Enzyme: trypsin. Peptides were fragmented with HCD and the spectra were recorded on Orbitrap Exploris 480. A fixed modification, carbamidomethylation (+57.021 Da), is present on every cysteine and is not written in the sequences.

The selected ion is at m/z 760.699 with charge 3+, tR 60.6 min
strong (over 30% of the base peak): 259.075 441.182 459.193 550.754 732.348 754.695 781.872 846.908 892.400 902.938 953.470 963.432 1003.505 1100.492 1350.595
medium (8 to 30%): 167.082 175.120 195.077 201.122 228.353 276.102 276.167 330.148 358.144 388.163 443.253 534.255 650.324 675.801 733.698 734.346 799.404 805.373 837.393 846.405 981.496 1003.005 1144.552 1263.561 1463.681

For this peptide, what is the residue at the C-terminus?
R, arginine.

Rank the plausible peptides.
- QM[Oxidation]VTLEVLSYHASAAEEETR, probability 99%

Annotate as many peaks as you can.
y1 at 175.120, internal VT at 201.122, b2-NH3 at 259.075, b2 at 276.102, y2 at 276.167, b3-NH3 at 358.144, internal SYH at 388.163, internal VTLE at 443.253, b4-NH3 at 459.193, y4 at 534.255, y10^2 at 550.754, b11-H2O^2 at 650.324, y12^2 at 675.801, y13^2 at 732.348, y6 at 734.346, prec-H2O^3 at 754.695, y14^2 at 781.872, b7-H2O at 799.404, y7 at 805.373, y15-H2O^2 at 837.393, y15^2 at 846.405, y15^2 isotope at 846.908, y8 at 892.400, y16^2 at 902.938, y17^2 at 953.470, y9 at 963.432, y18^2 at 1003.005, y18^2 isotope at 1003.505, y10 at 1100.492, y11 at 1263.561, y12 at 1350.595, y13 at 1463.681